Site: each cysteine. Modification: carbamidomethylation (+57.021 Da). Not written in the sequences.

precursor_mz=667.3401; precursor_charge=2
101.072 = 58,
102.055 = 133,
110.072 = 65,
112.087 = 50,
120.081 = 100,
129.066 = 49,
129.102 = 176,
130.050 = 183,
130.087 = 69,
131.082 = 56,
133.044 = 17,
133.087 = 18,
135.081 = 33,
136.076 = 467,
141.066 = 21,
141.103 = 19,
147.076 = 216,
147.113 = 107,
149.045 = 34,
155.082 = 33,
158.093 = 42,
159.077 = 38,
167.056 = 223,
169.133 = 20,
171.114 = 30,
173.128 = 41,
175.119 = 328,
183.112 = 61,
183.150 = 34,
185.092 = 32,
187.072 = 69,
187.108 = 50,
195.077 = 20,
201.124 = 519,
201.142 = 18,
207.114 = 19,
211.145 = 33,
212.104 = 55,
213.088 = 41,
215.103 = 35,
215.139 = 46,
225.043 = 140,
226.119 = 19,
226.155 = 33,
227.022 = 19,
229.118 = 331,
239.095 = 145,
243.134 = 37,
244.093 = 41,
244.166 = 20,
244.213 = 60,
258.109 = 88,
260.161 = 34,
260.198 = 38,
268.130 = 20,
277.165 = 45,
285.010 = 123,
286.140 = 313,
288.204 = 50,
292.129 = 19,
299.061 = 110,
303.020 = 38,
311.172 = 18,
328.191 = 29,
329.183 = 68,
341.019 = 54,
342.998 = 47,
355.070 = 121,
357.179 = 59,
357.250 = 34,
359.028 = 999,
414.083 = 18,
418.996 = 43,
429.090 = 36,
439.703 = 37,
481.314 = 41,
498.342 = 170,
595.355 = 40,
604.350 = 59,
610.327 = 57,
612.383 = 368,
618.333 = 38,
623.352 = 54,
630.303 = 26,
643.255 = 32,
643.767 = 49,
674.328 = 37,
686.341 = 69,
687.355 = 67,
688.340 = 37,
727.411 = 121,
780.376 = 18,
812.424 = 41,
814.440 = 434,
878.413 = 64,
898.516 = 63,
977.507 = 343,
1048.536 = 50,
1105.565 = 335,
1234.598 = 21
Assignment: VEGAYSDNPIIR (prob. 0.99)
Matched intensity: 50% | Bond coverage: 10 of 11 | Source protein: N-acetylglucosamine-1-phosphotransferase subunits alpha/beta (GNPTAB, Q3T906) | Residues: 576-587 | Order not fixed by the main ion series: P9-I10
Peak identities: 175.12 -> y1, 288.20 -> y2, 498.34 -> y4, 612.38 -> y5, 727.41 -> y6, 814.44 -> y7, 977.51 -> y8, 1048.54 -> y9, 1105.57 -> y10, 1234.60 -> y11, 229.12 -> b2, 286.14 -> b3, 357.18 -> b4, 158.09 -> y1-NH3, 481.31 -> y4-NH3, 595.36 -> y5-NH3, 268.13 -> b3-H2O, 201.12 -> a2, 329.18 -> a4, 101.07 -> internal GA-CO, 129.07 -> internal GA, 159.08 -> internal EG-CO, 183.15 -> internal PI-CO, 187.07 -> internal EG, 211.15 -> internal PI, 212.10 -> internal NP, 258.11 -> internal EGA, 292.13 -> internal GAY, 102.06 -> E immonium, 112.09 -> R-NH3 immonium, 136.08 -> Y immonium

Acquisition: Species of origin: Homo sapiens. Fragmentation was carried out by HCD.